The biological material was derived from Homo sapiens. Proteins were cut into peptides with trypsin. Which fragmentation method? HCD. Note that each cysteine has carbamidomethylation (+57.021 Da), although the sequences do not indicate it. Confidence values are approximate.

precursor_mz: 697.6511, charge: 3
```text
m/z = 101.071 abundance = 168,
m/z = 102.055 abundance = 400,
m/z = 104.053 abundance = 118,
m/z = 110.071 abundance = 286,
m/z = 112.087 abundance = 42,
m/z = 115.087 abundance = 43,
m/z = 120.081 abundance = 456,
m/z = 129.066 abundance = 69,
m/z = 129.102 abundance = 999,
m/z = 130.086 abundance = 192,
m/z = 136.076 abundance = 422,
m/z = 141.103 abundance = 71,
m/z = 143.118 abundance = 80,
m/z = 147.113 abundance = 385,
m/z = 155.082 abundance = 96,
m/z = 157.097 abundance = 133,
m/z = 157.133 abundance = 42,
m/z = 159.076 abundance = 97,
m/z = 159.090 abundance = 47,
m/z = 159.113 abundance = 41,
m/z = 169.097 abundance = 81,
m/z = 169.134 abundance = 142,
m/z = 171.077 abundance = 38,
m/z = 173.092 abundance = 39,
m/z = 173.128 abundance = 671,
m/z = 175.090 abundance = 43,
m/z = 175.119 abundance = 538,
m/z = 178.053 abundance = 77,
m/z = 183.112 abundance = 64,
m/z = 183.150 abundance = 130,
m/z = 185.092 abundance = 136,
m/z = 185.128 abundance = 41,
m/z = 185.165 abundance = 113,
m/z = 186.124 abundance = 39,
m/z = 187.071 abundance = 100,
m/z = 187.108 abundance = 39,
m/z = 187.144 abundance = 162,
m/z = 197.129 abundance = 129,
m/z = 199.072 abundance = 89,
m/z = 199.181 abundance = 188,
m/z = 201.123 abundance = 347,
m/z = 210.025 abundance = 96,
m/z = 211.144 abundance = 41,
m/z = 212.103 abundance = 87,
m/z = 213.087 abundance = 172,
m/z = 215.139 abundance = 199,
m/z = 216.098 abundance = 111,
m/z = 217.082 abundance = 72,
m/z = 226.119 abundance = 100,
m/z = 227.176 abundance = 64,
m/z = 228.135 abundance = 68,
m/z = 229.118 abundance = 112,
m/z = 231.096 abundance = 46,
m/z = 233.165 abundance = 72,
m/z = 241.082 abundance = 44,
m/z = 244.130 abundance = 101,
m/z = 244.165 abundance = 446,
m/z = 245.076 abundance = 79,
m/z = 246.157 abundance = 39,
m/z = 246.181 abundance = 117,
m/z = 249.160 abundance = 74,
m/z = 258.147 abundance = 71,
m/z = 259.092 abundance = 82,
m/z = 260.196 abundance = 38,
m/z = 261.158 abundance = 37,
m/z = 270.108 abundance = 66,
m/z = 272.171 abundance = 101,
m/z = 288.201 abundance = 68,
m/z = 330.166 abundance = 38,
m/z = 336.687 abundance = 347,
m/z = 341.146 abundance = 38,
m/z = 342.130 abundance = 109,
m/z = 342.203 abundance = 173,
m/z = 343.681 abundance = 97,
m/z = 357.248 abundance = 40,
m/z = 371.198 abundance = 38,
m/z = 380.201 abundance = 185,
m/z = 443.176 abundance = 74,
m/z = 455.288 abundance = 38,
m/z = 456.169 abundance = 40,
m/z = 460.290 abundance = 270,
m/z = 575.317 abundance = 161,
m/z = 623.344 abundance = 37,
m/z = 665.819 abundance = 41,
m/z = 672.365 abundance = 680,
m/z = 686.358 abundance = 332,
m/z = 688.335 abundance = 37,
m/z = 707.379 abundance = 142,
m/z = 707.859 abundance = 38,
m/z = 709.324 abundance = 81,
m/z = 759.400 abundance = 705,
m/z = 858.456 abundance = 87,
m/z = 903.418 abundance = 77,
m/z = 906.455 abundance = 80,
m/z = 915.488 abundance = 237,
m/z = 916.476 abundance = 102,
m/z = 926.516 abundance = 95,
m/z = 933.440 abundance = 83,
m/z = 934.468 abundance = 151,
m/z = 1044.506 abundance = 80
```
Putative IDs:
1. SIEGTADDEEEGVSPDTAIR (high)
Modifications: none; Molecular formula: C84H135N23O39; Theoretical neutral mass: 2089.9288 Da; Source protein: Sister chromatid cohesion protein PDS5 homolog A (PDS5A, Q29RF7); Residues: 638-657; Taxon: Homo sapiens; Stretches of unproven order: S1-I2, G4-D7, D8-E11, T17-A18
Annotation: {"759.400": "y7", "672.365": "y6", "173.128": "a2", "175.119": "y1", "102.055": "imm E", "336.687": "y6 2+", "201.123": "b2", "460.290": "y4", "915.488": "y9", "380.201": "y7 2+", "575.317": "y5", "244.130": "internal-GVS", "226.119": "internal-GVS-H2O", "858.456": "y8", "709.324": "y13 2+", "288.201": "y2", "183.112": "b2-H2O", "112.087": "imm R-NH3", "330.166": "b3", "371.198": "y7-H2O 2+"}